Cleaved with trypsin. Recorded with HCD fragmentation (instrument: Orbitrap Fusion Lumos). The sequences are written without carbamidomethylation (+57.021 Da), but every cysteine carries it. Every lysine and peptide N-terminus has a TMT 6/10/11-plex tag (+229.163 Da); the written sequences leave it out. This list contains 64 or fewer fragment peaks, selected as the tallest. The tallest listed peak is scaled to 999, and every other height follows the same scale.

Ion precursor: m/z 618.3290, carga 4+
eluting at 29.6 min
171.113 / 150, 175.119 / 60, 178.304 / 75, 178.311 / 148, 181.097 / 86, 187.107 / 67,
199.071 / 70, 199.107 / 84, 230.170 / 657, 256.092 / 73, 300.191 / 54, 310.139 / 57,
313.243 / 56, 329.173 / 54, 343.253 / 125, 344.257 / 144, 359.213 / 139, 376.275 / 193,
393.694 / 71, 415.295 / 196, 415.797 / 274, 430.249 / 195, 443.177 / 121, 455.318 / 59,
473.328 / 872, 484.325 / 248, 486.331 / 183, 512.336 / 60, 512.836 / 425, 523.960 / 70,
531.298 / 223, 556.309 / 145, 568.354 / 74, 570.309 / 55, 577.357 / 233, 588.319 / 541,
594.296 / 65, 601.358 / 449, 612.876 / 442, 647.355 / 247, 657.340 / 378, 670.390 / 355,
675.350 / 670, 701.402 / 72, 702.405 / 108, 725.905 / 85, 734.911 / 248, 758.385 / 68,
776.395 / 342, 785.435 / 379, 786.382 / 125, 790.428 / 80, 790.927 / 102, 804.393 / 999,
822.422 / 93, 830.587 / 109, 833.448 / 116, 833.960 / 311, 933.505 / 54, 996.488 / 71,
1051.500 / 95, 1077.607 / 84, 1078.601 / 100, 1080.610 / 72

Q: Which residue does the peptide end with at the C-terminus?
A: K (lysine).

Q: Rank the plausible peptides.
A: EATGSEPTEDAEGHKPK
Confidence in the match: 99%

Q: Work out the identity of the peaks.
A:
376.275,y1
473.328,y2
830.587,y3
415.797,y3(2+)
484.325,y4(2+)
512.836,y5(2+)
577.357,y6(2+)
612.876,y7(2+)
670.390,y8(2+)
734.911,y9(2+)
785.435,y10(2+)
523.960,y10(3+)
833.960,y11(2+)
556.309,y11(3+)
359.213,b1
430.249,b2
531.298,b3
588.319,b4
675.350,b5
804.393,b6
455.318,y2-H2O
568.354,y6-H2O(2+)
725.905,y9-H2O(2+)
570.309,b4-H2O
657.340,b5-H2O
786.382,b6-H2O
647.355,a5
776.395,a6
171.113,int(PT-CO)
181.097,int(PT-H2O)
199.107,int(PT)
443.177,int(PTED)
230.170,whole tag

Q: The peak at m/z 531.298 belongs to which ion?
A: The identity of the m/z 531.298 peak is b3: the first 3 residues (EAT), charge 1+.

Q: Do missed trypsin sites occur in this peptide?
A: No missed cleavages.